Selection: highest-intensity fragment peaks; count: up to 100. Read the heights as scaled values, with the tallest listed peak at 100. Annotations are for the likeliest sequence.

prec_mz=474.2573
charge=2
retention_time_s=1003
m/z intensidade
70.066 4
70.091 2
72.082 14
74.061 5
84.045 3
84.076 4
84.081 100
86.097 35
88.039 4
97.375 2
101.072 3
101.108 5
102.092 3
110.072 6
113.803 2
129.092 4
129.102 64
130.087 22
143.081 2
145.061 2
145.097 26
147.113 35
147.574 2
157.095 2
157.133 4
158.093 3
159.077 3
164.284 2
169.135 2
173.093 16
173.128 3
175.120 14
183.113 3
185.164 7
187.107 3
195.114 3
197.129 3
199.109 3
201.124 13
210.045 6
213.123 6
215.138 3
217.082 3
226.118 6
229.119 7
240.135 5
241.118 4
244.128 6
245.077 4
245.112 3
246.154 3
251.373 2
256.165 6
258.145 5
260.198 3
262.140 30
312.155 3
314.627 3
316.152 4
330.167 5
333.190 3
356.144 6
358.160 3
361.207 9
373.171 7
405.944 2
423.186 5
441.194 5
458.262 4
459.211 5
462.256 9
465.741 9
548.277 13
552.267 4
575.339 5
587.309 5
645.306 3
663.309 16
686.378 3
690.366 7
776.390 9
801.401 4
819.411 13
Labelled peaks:
147.113: y1
262.140: y2
361.207: y3
462.256: y4
575.339: y5
690.366: y6
819.411: y7
258.145: b2
373.171: b3
587.309: b5
686.378: b6
801.401: b7
129.102: y1-H2O
130.087: y1-NH3
244.128: y2-H2O
245.112: y2-NH3
240.135: b2-H2O
241.118: b2-NH3
356.144: b3-NH3
101.108: a1
465.741: p-NH3^2
312.155: internal DIT-H2O
316.152: internal TVD
330.167: internal DIT
358.160: internal EDI
459.211: internal EDIT
72.082: imm(V)
74.061: imm(T)
84.045: imm(E-H2O)
84.081: imm(K-NH3)
86.097: imm(L/I)
88.039: imm(D)
Putative peptide: KEDITVDK (99%)
Modifications: none
Formula: C40H70N10O16
Calculated monoisotopic mass: 946.4971 Da
Precursor mass error: +3.1 ppm
Backbone bonds with an ion: 7 of 7
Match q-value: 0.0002
Organism: Caenorhabditis elegans
Residues whose order the peaks leave open: none
Likely also present: TALDSQSAR (2+), giving b2 173.093, y1 175.120, y2 246.154, y3 333.190, y5 548.277, y6 663.309, y7 776.390

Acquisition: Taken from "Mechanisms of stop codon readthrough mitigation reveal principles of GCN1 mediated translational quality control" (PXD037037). Species in the dataset: Caenorhabditis elegans and Homo sapiens. Peptides were generated by digestion with trypsin. The instrument in this experiment was Q Exactive HF; ions were fragmented by HCD.